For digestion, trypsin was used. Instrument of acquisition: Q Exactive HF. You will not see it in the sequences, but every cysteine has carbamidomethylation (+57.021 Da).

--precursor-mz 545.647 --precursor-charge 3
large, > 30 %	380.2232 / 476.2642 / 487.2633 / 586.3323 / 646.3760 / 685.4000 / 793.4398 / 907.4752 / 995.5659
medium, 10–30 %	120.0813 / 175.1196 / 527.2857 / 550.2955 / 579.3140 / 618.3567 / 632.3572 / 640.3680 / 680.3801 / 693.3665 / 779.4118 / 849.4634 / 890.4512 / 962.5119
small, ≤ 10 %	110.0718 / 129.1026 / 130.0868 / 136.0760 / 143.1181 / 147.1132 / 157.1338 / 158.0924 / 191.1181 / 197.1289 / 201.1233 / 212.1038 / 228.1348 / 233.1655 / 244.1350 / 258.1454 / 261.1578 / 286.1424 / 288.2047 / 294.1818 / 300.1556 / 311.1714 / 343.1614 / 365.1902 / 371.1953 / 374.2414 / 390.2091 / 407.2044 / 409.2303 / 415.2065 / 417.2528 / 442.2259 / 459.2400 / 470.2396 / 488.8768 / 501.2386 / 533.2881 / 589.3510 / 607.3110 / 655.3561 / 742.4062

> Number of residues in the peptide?
Peptide length = 16 residues.

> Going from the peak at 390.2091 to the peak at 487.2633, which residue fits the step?
The step is 97.0542; proline (P) has residue mass 97.0528 and matches it.

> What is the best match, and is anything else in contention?
ALDINLPNVVVPSAGR
How sure: high, 99%
Could also be: -

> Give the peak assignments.
m/z 175.1196: y1 +R
m/z 390.2091: y4 +SAG
m/z 487.2633: y5 +P
m/z 244.1350: y5^2
m/z 586.3323: y6 +V
m/z 685.4000: y7 +V
m/z 995.5659: y10 +PNV
m/z 300.1556: b3 +ALD
m/z 527.2857: b5 +IN
m/z 640.3680: b6 +L
m/z 158.0924: y1-NH3
m/z 470.2396: y5-NH3
m/z 157.1338: a2
m/z 197.1289: int VP
m/z 212.1038: int PN
m/z 228.1348: int IN
m/z 311.1714: int PNV
m/z 343.1614: int DIN

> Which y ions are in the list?
y1, y4, y5, y6, y7 and y10.

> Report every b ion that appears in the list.
b3, b5 and b6.